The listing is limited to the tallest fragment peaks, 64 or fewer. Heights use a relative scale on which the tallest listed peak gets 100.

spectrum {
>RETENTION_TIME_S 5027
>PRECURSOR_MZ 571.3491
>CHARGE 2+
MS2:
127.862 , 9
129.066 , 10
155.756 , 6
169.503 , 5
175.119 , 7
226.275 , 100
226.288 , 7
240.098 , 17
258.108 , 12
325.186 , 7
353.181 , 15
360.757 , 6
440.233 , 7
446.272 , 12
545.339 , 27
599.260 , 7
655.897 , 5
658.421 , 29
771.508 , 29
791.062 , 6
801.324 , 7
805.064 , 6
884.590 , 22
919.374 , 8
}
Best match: EQLLLVTGLR (prob. 0.99)
Modified residues: none
Precursor error: -2.6 ppm
Intensity explained: 47%
Bonds covered: 6 of 9
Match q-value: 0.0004
Source protein: Bms1-type G domain-containing protein (CHLRE_16g673700v5, A0A2K3CVJ5)
Residues the ladder does not order: E1-Q2, T7-L9
Annotated peaks: 175.12 (y1), 240.10 (b2-H2O), 258.11 (b2), 353.18 (b3-H2O), 446.27 (y4), 545.34 (y5), 658.42 (y6), 771.51 (y7), 884.59 (y8)

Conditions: The study's record names Synechocystis sp. PCC 6803 and Chlamydomonas reinhardtii. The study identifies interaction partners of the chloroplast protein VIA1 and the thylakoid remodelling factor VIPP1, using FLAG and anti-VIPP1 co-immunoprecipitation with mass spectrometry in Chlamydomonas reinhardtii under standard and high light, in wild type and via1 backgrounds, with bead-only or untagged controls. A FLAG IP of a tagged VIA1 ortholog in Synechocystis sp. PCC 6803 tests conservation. The sample: extract: co-immunoprecipitation eluate, in-gel trypsin digest. Proteins were cut into peptides with trypsin. Fragmentation | HCD.